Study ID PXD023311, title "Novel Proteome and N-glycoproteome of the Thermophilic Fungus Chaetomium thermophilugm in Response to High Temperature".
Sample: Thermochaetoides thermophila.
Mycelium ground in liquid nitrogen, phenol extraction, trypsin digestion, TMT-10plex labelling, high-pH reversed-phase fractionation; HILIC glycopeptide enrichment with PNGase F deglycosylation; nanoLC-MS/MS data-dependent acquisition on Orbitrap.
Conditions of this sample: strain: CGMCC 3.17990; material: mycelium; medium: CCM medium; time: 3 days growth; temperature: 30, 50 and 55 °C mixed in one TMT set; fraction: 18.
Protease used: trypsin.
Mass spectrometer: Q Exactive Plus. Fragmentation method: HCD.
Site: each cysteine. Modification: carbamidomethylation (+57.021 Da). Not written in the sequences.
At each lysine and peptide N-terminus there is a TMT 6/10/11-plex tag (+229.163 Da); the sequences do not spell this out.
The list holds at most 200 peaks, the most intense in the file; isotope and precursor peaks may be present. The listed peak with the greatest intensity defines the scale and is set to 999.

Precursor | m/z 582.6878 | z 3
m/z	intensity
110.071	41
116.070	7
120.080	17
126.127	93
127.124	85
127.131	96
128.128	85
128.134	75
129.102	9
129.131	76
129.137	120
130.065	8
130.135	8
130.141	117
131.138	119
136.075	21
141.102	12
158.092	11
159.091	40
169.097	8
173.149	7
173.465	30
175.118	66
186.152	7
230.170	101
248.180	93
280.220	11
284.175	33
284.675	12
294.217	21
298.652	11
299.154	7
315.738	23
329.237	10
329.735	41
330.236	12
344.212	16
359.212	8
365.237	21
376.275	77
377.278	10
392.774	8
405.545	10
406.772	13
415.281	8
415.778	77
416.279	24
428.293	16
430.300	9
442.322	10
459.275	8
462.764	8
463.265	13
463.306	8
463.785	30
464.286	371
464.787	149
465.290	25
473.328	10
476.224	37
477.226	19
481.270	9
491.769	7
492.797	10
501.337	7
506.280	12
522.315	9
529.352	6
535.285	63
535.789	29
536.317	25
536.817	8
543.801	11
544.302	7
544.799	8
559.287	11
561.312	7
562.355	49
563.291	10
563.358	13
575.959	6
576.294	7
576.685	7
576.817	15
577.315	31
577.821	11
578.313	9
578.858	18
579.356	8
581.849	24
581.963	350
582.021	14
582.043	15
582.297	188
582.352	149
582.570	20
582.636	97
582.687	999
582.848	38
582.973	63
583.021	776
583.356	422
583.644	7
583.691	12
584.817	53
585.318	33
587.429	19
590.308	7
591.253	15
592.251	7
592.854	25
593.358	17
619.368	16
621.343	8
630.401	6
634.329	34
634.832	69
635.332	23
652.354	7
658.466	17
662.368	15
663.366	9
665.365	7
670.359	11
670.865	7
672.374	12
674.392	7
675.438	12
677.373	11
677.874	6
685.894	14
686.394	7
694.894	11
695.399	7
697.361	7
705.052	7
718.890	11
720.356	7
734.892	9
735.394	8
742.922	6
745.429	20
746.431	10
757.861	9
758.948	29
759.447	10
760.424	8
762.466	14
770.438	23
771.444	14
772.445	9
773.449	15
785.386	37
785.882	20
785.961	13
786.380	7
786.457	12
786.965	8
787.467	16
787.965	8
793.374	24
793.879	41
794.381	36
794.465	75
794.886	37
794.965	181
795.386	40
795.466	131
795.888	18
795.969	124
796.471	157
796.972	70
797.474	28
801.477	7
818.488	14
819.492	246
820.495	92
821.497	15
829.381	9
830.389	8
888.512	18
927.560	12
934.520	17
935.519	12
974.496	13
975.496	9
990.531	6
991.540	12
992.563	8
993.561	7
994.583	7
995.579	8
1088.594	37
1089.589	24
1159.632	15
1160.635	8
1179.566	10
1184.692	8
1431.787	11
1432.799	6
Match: KAPGN(+0.98)GSLWK 0.99
Modified residues: deamidation on N5
Monoisotopic mass: 1745.0444 Da
Precursor mass error: -1.6 ppm
Explained intensity: 55%
Cleavages seen: 9 of 9
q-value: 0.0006
Organism: Chaetomium thermophilum
Observed mass: 1745.042 Da
Assignments:
m/z 126.127: reporter ion
m/z 127.124: reporter ion
m/z 127.131: reporter ion
m/z 128.128: reporter ion
m/z 128.134: reporter ion
m/z 129.131: reporter ion
m/z 129.137: reporter ion
m/z 130.135: reporter ion
m/z 130.141: reporter ion
m/z 131.138: reporter ion
m/z 159.091: W immonium
m/z 230.170: cleaved tag
m/z 294.217: b1²⁺
m/z 329.735: b2²⁺
m/z 330.236: b2²⁺ iso1
m/z 376.275: y1
m/z 377.278: y1 iso1
m/z 406.772: b4²⁺
m/z 464.286: b5²⁺
m/z 464.787: b5²⁺ iso1
m/z 465.290: b5²⁺ iso2
m/z 492.797: b6²⁺
m/z 536.317: b7²⁺
m/z 536.817: b7²⁺ iso1
m/z 562.355: y2
m/z 563.358: y2 iso1
m/z 576.685: precursor-H2O³⁺
m/z 582.687: precursor³⁺
m/z 583.021: precursor³⁺ iso1
m/z 583.356: precursor³⁺ iso2
m/z 583.691: precursor³⁺ iso3
m/z 587.429: b1
m/z 592.854: b8²⁺
m/z 593.358: b8²⁺ iso1
m/z 658.466: b2
m/z 675.438: y3
m/z 685.894: b9²⁺
m/z 686.394: b9²⁺ iso1
m/z 762.466: y4
m/z 801.477: y5-H2O
m/z 819.492: y5
m/z 820.495: y5 iso1
m/z 821.497: y5 iso2
m/z 927.560: b5
m/z 934.520: y6
m/z 935.519: y6 iso1
m/z 991.540: y7
m/z 1088.594: y8
m/z 1089.589: y8 iso1
m/z 1159.632: y9
m/z 1160.635: y9 iso1
m/z 1184.692: b8